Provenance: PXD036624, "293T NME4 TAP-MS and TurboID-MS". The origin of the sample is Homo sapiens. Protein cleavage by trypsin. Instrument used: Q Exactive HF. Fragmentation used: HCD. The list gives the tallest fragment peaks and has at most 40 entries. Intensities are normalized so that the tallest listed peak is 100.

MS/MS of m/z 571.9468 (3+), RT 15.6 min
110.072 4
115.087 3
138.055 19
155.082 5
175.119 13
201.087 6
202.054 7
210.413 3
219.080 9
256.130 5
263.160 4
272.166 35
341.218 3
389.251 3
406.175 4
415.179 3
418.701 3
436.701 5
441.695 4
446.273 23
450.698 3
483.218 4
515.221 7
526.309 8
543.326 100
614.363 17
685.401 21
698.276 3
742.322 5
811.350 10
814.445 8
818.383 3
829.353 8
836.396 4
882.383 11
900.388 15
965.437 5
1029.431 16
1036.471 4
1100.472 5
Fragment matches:
| m/z | ion |
|---|---|
| 543.326 | y5 |
| 272.166 | y5^2+ |
| 446.273 | y4 |
| 685.401 | y7 |
| 614.363 | y6 |
| 1029.431 | b10 |
| 900.388 | b9 |
| 175.119 | y1 |
| 882.383 | b9-18 |
| 811.350 | b8-18 |
| 219.080 | b2 |
| 814.445 | y8 |
| 829.353 | b8 |
| 515.221 | b10^2+ |
| 201.087 | internal-AE |
| 256.130 | internal-PGT |
| 965.437 | b10-64 |
| 155.082 | b2-64 |
| 742.322 | b7 |
| 1100.472 | b11 |
| 441.695 | b9-18^2+ |
| 110.072 | H immonium |
| 406.175 | b8-18^2+ |
| 836.396 | b9-64 |
| 1036.471 | b11-64 |
| 263.160 | y5-18^2+ |
| 415.179 | b8^2+ |
| 389.251 | y3 |
| 450.698 | b9^2+ |
ID: AM[Oxidation]IGHTDSAEAAPGTIR (confidence 99%)
Mods: oxidation on M2
Calculated mass: 1712.8152 Da
Precursor mass error: +2.0 ppm
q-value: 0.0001
Protein: Nucleoside diphosphate kinase, mitochondrial (NME4, O00746)
Protein positions: 122-138
Organism: Homo sapiens
Residues whose order the peaks leave open: A1-M2, I3-D7, T15-I16